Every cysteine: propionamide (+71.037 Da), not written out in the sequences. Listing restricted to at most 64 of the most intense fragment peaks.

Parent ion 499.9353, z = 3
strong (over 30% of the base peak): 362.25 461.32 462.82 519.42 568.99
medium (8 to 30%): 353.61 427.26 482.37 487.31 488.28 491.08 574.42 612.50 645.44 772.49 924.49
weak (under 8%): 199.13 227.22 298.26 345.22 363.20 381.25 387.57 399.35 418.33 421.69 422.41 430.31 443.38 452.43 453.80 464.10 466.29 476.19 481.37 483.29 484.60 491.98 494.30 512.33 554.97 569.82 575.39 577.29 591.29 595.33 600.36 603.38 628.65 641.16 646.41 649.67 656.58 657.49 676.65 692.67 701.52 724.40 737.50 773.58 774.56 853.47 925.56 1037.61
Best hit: HATAITEEALVSQK
Chance of being right: 99%
Modified residues: none
Neutral mass: 1496.784 Da
Stretches of unproven order: H1-A4, I5-T6, Q13-K14
What each peak is: 568.99 (b11++), 462.82 (b9++), 519.42 (b10++), 362.25 (y3+), 461.32 (y4+), 427.26 (b8++), 574.42 (y5+), 612.50 (b12++), 924.49 (b9+), 645.44 (y6+), 353.61 (b7-H2O++), 774.56 (y7+), 595.33 (b6+), 381.25 (b4+), 1037.61 (b10+), 925.56 (b9+ isotope), 724.40 (b7+), 853.47 (b8+), 298.26 (b6++), 575.39 (y5+ isotope), 345.22 (y3-NH3+), 452.43 (y8++), 646.41 (y6+ isotope)

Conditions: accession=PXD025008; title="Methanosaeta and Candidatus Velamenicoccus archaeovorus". Metaproteomics of a methanogenic limonene-degrading enrichment culture containing Methanosaeta and the Omnitrophica (OP3) epibiont Candidatus Velamenicoccus archaeovorus, to study its predatory metabolism. Two replicate cultures were split by differential centrifugation into three cell fractions (10kS cells, 100S aggregates, 100S cells), each separated by SDS-PAGE into 10 gel slices. Recorded for this sample: run type: fraction series; organism: Methanosaeta and Candidatus Velamenicoccus archaeovorus (enrichment culture); material: cells; medium: methanogenic medium with limonene as carbon source; fraction: gel slice 10. The protease used was trypsin. Mass spectrometer LTQ Orbitrap Velos, fragmentation CID. Fragment masses are of low resolution, good to about 0.5 m/z.